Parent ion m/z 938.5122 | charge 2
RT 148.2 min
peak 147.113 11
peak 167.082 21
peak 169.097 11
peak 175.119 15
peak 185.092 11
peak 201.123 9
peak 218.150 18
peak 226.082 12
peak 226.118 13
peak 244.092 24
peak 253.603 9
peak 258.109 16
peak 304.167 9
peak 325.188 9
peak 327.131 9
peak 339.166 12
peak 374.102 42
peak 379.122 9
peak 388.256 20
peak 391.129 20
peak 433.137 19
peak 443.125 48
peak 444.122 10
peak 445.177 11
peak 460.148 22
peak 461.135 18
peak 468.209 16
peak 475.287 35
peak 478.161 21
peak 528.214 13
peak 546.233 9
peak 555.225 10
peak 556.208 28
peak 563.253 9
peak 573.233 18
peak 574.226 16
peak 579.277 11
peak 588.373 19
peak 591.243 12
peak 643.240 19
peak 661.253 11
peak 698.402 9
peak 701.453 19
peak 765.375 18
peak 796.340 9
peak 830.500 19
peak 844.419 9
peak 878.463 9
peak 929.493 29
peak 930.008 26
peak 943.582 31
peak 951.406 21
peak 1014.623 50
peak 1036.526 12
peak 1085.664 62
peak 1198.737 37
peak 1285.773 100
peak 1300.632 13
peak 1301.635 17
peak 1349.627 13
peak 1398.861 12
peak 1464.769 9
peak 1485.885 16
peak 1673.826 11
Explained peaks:
m/z 1285.773: y13
m/z 1085.664: y11
m/z 1014.623: y10
m/z 374.102: b3-NH3
m/z 1198.737: y12
m/z 475.287: y5
m/z 943.582: y9
m/z 244.092: b2
m/z 460.148: b4-H2O
m/z 478.161: b4
m/z 391.129: b3
m/z 388.256: y4
m/z 701.453: y7
m/z 830.500: y8
m/z 588.373: y6
m/z 218.150: y2
m/z 573.233: b5-H2O
m/z 461.135: b4-NH3
m/z 1485.885: y15
m/z 574.226: b5-NH3
m/z 226.082: b2-H2O
m/z 1398.861: y14
m/z 591.243: b5
m/z 147.113: y1
m/z 661.253: b6-NH3
m/z 563.253: a5
m/z 201.123: y2-NH3
m/z 327.131: b3-CH4SO
Sequence: QDM(+15.99)SISLAALELLSGLAK
Conf.: 99%
Intensity explained: 56%; Source protein: Ral GTPase-activating protein subunit beta (Ralgapb, Q8BQZ4); Organism: Mus musculus; Observed mass: 1875.010 Da

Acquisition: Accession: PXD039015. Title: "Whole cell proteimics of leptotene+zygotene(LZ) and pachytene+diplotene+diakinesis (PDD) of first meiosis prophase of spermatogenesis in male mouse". The origin of the sample is Mus musculus. The digest was prepared with trypsin. Mass spectrometer: Q Exactive Plus. Fragmentation method: HCD.